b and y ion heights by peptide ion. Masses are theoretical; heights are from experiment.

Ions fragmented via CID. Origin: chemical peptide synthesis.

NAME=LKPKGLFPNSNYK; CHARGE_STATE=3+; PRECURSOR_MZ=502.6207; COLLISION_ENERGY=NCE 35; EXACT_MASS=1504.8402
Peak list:
147.113  1 = y1
170.123  1 = b3^2
212.613  1 = y3^2
242.186  7 = b2
256.129  1 = y4^2
310.176  1 = y2
313.151  1 = y5^2
319.223  1 = b6^2
339.239  1 = b3
361.677  11 = y6^2
392.758  3 = b7^2
424.219  1 = y3
435.211  2 = y7^2
441.284  1 = b8^2
467.334  1 = b4
491.753  1 = y8^2
498.305  1 = b9^2
511.251  1 = y4
524.355  1 = b5
541.821  1 = b10^2
584.311  1 = y10^2
598.843  1 = b11^2
625.294  3 = y5
632.838  100 = y11^2
637.440  2 = b6
680.375  1 = b12^2
696.885  2 = y12^2
722.347  9 = y6
784.508  5 = b7
869.415  1 = y7
1039.521  1 = y9

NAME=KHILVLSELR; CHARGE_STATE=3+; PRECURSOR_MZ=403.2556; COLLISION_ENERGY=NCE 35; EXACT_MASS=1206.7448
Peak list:
175.119  2 = y1
209.126  1 = y3^2
246.668  5 = b4^2
252.642  14 = y4^2
266.161  2 = b2
288.203  20 = y2
296.202  44 = b5^2
309.184  41 = y5^2
352.745  94 = b6^2
358.719  6 = y6^2
379.245  8 = b3
396.261  12 = b7^2
415.261  2 = y7^2
417.246  21 = y3
460.782  10 = b8^2
471.803  1 = y8^2
492.329  19 = b4
504.278  100 = y4
517.324  2 = b9^2
540.332  6 = y9^2
591.398  31 = b5
617.362  41 = y5
704.482  7 = b6
716.430  7 = y6
791.514  1 = b7
829.514  1 = y7
920.556  1 = b8

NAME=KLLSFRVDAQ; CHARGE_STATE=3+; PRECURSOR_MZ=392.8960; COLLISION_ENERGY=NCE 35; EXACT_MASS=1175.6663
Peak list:
147.076  7 = y1
178.139  1 = b3^2
218.114  2 = y2
221.655  1 = b4^2
242.186  1 = b2
294.659  1 = y5^2
295.189  1 = b5^2
333.140  1 = y3
355.270  1 = b3
368.193  1 = y6^2
373.240  14 = b6^2
411.709  1 = y7^2
422.774  6 = b7^2
432.209  1 = y4
442.302  1 = b4
468.251  1 = y8^2
480.287  22 = b8^2
515.806  100 = b9^2
524.793  44 = y9^2
588.310  1 = y5
589.371  1 = b5
735.378  1 = y6
745.472  1 = b6
822.410  1 = y7
959.567  1 = b8

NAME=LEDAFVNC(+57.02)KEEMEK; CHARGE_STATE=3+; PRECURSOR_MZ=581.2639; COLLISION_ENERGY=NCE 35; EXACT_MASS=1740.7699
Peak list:
204.102  1 = y3^2
243.134  7 = b2
276.155  1 = y2
333.144  1 = y5^2
358.161  2 = b3
397.192  1 = y6^2
407.196  1 = y3
429.198  1 = b4
477.207  1 = y7^2
534.228  3 = y8^2
536.238  1 = y4
539.255  1 = b9^2
583.763  1 = y9^2
657.297  8 = y10^2
665.281  1 = y5
668.298  1 = b11^2
675.335  1 = b6
692.815  10 = y11^2
733.818  1 = b12^2
750.329  100 = y12^2
789.378  1 = b7
793.376  1 = y6
798.339  1 = b13^2
814.850  17 = y13^2
949.408  1 = b8
953.407  1 = y7
1067.450  1 = y8
1077.503  1 = b9
1166.518  1 = y9
1206.546  1 = b10
1335.589  1 = b11
1466.629  1 = b12

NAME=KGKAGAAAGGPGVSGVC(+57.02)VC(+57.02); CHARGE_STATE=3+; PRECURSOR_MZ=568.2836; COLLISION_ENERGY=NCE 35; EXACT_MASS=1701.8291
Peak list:
179.048  13 = y1
257.161  1 = b6^2
278.117  7 = y2
292.679  1 = b7^2
314.219  1 = b3
328.198  1 = b8^2
356.709  1 = b9^2
385.219  1 = b10^2
385.256  1 = b4
433.746  1 = b11^2
438.148  6 = y3
462.257  1 = b12^2
511.791  11 = b13^2
513.314  1 = b6
537.216  1 = y4
555.307  3 = b14^2
583.817  1 = b15^2
584.352  1 = b7
594.237  1 = y5
633.352  16 = b16^2
655.389  1 = b8
681.269  5 = y6
713.367  48 = b17^2
759.364  1 = y17^2
762.901  100 = b18^2
769.432  1 = b10
780.338  1 = y7
837.359  1 = y8
866.484  1 = b11
923.506  1 = b12
934.412  1 = y9
991.434  1 = y10
1022.574  1 = b13
1048.455  1 = y11
1119.492  1 = y12

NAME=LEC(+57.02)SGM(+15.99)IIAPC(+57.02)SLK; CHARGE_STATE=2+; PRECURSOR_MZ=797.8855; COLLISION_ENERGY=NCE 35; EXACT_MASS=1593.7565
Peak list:
243.134  1 = b2
260.197  1 = y2
347.229  2 = y3
403.165  5 = b3
451.262  1 = y8^2
490.197  2 = b4
507.260  2 = y4
524.780  1 = y9^2
547.218  2 = b5
553.291  1 = y10^2
596.807  1 = y11^2
604.312  100 = y5
675.349  83 = y6
676.822  56 = y12^2
694.253  6 = b6
741.344  3 = y13^2
788.433  34 = y7
807.338  7 = b7
901.518  14 = y8
920.422  39 = b8
991.459  53 = b9
1048.553  5 = y9
1088.511  1 = b10
1105.574  8 = y10
1192.606  10 = y11
1248.542  2 = b11
1335.574  2 = b12
1352.637  3 = y12
1448.658  4 = b13

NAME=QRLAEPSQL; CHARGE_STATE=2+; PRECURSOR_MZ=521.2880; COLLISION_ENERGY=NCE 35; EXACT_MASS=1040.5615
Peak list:
235.148  1 = b4^2
260.160  6 = y2
285.167  3 = b2
299.669  1 = b5^2
347.193  2 = y3
348.195  2 = b6^2
391.711  4 = b7^2
398.251  3 = b3
444.245  88 = y4
455.741  76 = b8^2
457.259  2 = y8^2
469.288  17 = b4
573.288  8 = y5
598.331  100 = b5
644.325  1 = y6
695.383  3 = b6
757.409  3 = y7
782.416  12 = b7
910.474  4 = b8
913.510  1 = y8

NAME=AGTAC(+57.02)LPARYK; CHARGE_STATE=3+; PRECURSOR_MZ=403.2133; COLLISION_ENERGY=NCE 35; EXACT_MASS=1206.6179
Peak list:
129.066  10 = b2
147.113  2 = y1
230.114  5 = b3
269.161  1 = y4^2
301.151  3 = b4
310.176  1 = y2
317.687  18 = y5^2
449.732  1 = b9^2
454.245  80 = y7^2
461.181  1 = b5
466.277  3 = y3
489.763  100 = y8^2
531.263  25 = b10^2
537.314  5 = y4
540.287  83 = y9^2
568.798  61 = y10^2
634.367  16 = y5
747.451  1 = y6
907.482  1 = y7
978.519  1 = y8

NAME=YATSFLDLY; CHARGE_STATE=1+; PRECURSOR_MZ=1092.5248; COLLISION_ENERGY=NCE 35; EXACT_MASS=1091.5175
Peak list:
410.192  2 = y3
423.187  2 = b4
523.276  5 = y4
570.256  7 = b5
670.345  1 = y5
683.340  10 = b6
757.377  2 = y6
798.367  33 = b7
858.424  29 = y7
911.451  100 = b8
929.461  13 = y8

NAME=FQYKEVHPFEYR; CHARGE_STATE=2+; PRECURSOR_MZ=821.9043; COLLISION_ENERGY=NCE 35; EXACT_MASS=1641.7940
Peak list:
276.134  12 = b2
338.182  23 = y2
424.706  1 = y6^2
439.198  8 = b3
467.225  4 = y3
515.261  1 = b8^2
538.762  1 = y8^2
567.293  5 = b4
602.809  7 = y9^2
614.293  3 = y4
684.341  36 = y10^2
696.335  16 = b5
711.346  100 = y5
748.370  4 = y11^2
795.404  30 = b6
848.405  77 = y6
932.462  63 = b7
947.473  43 = y7
1029.515  2 = b8
1076.516  51 = y8
1176.584  5 = b9
1204.611  17 = y9
1305.626  21 = b10
1367.674  13 = y10
1468.690  4 = b11

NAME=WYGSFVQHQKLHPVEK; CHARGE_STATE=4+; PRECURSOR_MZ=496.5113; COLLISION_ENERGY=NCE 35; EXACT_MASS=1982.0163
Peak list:
147.113  2 = y1
188.116  1 = y3^2
236.642  15 = y4^2
276.155  1 = y2
284.176  1 = y7^3
305.171  16 = y5^2
326.863  1 = y8^3
350.150  14 = b2
372.549  4 = y9^3
375.224  3 = y3
407.171  1 = b3
415.235  3 = y10^3
421.209  1 = b10^3
425.761  3 = y7^2
448.258  10 = y11^3
458.903  2 = b11^3
472.277  14 = y4
489.790  9 = y8^2
503.233  1 = b8^2
504.590  1 = b12^3
526.291  26 = y13^3
545.298  2 = y14^3
558.320  16 = y9^2
567.262  1 = b9^2
569.963  1 = b14^3
599.653  100 = y15^3
609.336  4 = y5
612.978  31 = b15^3
622.349  10 = y10^2
631.309  5 = b10^2
641.272  1 = b5
671.883  7 = y11^2
687.851  2 = b11^2
722.420  1 = y6
740.340  1 = b6
745.417  5 = y12^2
756.381  3 = b12^2
788.933  2 = y13^2
817.444  3 = y14^2
850.515  1 = y7
854.441  1 = b14^2
868.399  1 = b7
978.573  1 = y8
1115.632  1 = y9

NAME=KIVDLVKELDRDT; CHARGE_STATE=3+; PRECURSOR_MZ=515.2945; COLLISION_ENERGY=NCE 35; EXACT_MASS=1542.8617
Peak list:
171.131  1 = b3^2
196.100  1 = y3^2
228.644  1 = b4^2
235.092  1 = y2
242.186  2 = b2
253.614  1 = y4^2
285.186  1 = b5^2
310.156  1 = y5^2
334.721  1 = b6^2
341.255  2 = b3
374.677  1 = y6^2
391.194  15 = y3
398.768  1 = b7^2
438.725  27 = y7^2
456.282  13 = b4
463.289  4 = b8^2
488.259  4 = y8^2
506.221  10 = y4
519.832  2 = b9^2
569.366  8 = b5
602.314  13 = y10^2
619.305  28 = y5
651.849  86 = y11^2
655.396  2 = b11^2
668.434  20 = b6
708.391  100 = y12^2
712.909  2 = b12^2
748.347  45 = y6
796.529  5 = b7
876.442  13 = y7
925.572  1 = b8
975.511  2 = y8
1038.656  1 = b9
1088.595  1 = y9
1153.683  1 = b10
1203.622  1 = y10
1302.690  1 = y11